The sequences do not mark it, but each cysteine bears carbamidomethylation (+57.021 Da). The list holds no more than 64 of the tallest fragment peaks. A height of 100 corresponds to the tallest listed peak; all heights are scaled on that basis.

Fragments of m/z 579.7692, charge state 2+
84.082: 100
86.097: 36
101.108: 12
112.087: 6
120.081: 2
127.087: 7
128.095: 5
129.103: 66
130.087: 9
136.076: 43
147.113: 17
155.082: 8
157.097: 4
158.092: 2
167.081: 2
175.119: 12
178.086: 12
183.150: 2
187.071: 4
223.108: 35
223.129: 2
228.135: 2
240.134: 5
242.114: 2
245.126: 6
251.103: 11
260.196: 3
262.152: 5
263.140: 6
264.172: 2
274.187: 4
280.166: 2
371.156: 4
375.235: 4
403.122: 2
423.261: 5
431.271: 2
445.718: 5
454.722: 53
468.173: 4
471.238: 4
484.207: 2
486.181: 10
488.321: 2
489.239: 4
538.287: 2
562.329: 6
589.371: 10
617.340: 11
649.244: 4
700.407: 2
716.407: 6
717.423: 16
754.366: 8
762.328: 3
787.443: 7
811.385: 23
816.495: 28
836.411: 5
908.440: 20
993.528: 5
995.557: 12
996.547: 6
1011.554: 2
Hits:
- YSPGSEDYLK - near certain, 99%
Calculated mass: 1157.5241 Da | Error: -0.2 ppm | Share of listed intensity explained: 66% | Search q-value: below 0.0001 | Protein's organism: Paracoccus denitrificans | Precursor neutral mass: 1157.524 Da | Residues whose order the peaks leave open: Y1-S2, S5-E6
Peak identities:
84.082 immonium K-NH3
86.097 immonium L/I
101.108 immonium K
129.103 y(1)-H2O
130.087 y(1)-NH3
136.076 immonium Y
147.113 y(1)
223.108 a(2)
242.114 internal SPG
251.103 b(2)
260.196 y(2)
371.156 internal PGSE
423.261 y(3)
445.718 y(8)-H2O(2+)
454.722 y(8)(2+)
486.181 internal PGSED
538.287 y(4)
649.244 internal PGSEDY
754.366 y(6)
811.385 y(7)
908.440 y(8)

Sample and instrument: Material from Paracoccus denitrificans PD1222 was analysed. Experimental condition: strain: PD1222; material: cells; time: mid-exponential phase; extract: SDS lysate, tryptic peptides (SP3). Proteins were proteolysed with trypsin. The mass spectrometer used for acquisition was Q Exactive.